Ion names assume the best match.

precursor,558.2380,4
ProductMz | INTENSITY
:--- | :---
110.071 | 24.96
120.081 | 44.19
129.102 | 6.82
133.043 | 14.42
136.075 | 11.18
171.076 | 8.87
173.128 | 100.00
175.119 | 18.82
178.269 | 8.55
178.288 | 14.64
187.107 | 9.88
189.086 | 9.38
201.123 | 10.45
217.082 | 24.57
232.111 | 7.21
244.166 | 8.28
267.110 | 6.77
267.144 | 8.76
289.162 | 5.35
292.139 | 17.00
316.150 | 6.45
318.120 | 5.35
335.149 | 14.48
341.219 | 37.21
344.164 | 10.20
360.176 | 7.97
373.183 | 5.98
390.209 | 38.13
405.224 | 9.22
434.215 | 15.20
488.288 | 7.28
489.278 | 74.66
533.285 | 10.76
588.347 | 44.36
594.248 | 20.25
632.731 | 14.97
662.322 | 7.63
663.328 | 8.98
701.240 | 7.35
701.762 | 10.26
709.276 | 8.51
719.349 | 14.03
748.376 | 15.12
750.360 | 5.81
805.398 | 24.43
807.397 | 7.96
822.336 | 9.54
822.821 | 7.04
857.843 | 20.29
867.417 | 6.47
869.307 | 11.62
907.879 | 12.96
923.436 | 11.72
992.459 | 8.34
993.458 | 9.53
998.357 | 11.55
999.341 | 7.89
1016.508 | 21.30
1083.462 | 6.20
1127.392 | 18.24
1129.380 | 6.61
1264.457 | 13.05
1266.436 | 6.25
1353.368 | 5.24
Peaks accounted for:
m/z 175.119: y1
m/z 335.149: y2
m/z 434.215: y3
m/z 594.248: y4
m/z 709.276: y5
m/z 869.307: y6
m/z 998.357: y7
m/z 1127.392: y8
m/z 1264.457: y9
m/z 632.731: y9(2+)
m/z 857.843: y13(2+)
m/z 201.123: b2
m/z 318.120: y2-NH3
m/z 173.128: a2
m/z 316.150: TDV internal
m/z 110.071: immonium H
m/z 133.043: immonium C(cam)
Shortlist: {"SLTDVALEHHEEC(+57.02)DC(+57.02)VC(+57.02)R": 0.99}
Formula: C88H140N28O34S3 | Theoretical neutral mass: 2228.9249 Da | Precursor error: -0.9 ppm | Matched intensity: 33% | Backbone bonds with an ion: 11 of 17 | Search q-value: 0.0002 | Organism: Homo sapiens | Precursor neutral mass: 2228.923 Da | Residues the ladder does not order: S1-L2, T3-V5, A6-H9
Another precursor seems to contribute: PGHLQEGFGC(+57.02)VVTNR/3 at m/z 557.61, with y2 289.162, b3 292.139, y3 390.209, b4 405.224, y4 489.278, b5 533.285, y5 588.347, b6 662.322, b7 719.349, y6 748.376, y7 805.398, b9 923.436, b10 1083.462

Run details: Source species: Homo sapiens. The sample: material: conditioned medium; strain: follower subpopulation. Cleaved with trypsin. Tandem mass spectra were obtained on Thermo Orbitrap Fusion Lumos Tribrid by means of HCD fragmentation.